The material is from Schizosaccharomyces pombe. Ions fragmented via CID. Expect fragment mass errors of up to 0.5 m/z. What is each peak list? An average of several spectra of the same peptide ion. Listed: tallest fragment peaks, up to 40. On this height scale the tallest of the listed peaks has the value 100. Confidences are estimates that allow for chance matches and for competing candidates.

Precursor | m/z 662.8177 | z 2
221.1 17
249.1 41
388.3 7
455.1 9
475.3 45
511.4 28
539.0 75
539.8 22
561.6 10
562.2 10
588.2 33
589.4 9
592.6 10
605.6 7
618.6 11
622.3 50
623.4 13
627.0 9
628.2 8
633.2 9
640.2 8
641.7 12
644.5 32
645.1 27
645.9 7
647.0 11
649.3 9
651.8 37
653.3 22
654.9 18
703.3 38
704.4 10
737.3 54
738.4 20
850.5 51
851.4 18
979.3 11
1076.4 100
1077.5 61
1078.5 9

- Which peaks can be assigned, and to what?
  221.1 a2 | 249.1 b2 | 388.3 y3 | 475.3 y4 or b4 | 539.0 y9 2+ | 588.2 b5 | 605.6 y5-NH3 | 622.3 y5 | 623.4 y5 isotope | 703.3 b6 | 704.4 b6 isotope | 737.3 y6 | 738.4 y6 isotope | 850.5 y7 | 851.4 y7 isotope | 979.3 y8 | 1076.4 y9 | 1077.5 y9 isotope

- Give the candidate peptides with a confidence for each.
  Q[-17.0265]HPELDFSNVR
Conf.: confident

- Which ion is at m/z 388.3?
  At m/z 388.3: y3, corresponding to the last 3 residues (NVR), charge 1+.